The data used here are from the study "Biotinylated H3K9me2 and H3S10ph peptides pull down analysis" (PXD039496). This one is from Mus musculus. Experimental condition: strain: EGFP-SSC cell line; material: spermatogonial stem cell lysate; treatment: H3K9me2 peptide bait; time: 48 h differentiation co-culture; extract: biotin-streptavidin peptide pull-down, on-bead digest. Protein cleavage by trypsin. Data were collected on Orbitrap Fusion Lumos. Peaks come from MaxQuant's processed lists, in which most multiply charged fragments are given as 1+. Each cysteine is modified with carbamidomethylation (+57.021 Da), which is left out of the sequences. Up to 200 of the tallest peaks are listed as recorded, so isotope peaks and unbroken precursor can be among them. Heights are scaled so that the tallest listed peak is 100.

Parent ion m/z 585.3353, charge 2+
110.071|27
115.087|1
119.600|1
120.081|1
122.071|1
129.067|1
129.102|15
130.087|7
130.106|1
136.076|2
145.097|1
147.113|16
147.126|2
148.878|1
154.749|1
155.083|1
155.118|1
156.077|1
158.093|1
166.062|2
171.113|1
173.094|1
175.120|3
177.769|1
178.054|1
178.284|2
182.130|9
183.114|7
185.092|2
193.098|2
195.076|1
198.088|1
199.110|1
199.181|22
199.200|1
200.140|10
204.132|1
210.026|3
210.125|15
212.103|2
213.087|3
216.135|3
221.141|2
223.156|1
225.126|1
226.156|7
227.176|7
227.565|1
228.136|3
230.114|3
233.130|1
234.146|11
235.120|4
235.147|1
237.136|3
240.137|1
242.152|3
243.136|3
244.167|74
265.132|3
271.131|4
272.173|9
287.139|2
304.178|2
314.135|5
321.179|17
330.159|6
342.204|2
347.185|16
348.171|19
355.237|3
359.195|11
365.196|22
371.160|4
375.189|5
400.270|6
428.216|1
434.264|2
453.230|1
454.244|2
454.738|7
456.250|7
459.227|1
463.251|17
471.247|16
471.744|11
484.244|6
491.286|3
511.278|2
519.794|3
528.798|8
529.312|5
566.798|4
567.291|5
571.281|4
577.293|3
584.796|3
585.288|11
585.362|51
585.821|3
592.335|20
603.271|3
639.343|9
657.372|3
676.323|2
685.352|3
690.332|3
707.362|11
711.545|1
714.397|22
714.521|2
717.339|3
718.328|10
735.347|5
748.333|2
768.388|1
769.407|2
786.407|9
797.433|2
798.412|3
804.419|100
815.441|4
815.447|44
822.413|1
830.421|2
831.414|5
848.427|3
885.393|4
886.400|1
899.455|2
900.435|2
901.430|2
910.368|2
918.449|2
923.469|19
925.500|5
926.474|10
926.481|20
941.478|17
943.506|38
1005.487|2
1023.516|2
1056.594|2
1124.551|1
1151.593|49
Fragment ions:
| m/z | ion |
|---|---|
| 175.120 | y_1 |
| 272.173 | y_2 |
| 400.270 | y_3 |
| 529.312 | y_4 |
| 657.372 | y_5 |
| 714.397 | y_6 |
| 815.441 | y_7 |
| 943.506 | y_8 |
| 1056.594 | y_9 |
| 528.798 | y_9^2+ |
| 227.176 | b_2 |
| 355.237 | b_3 |
| 158.093 | y_1-NH3 |
| 797.433 | y_7-H2O |
| 798.412 | y_7-NH3 |
| 925.500 | y_8-H2O |
| 926.474 | y_8-NH3 |
| 463.251 | y_8-H2O^2+ |
| 519.794 | y_9-H2O^2+ |
| 199.181 | a_2 |
Candidate: LLQTGQEKPR (confident)
Modifications: none
Chemical formula: C50H88N16O16
Calculated monoisotopic mass: 1168.6564 Da
Explained intensity: 16%
Bond coverage: 9 of 9
Protein's organism: Mus musculus
Order not fixed by the main ion series: none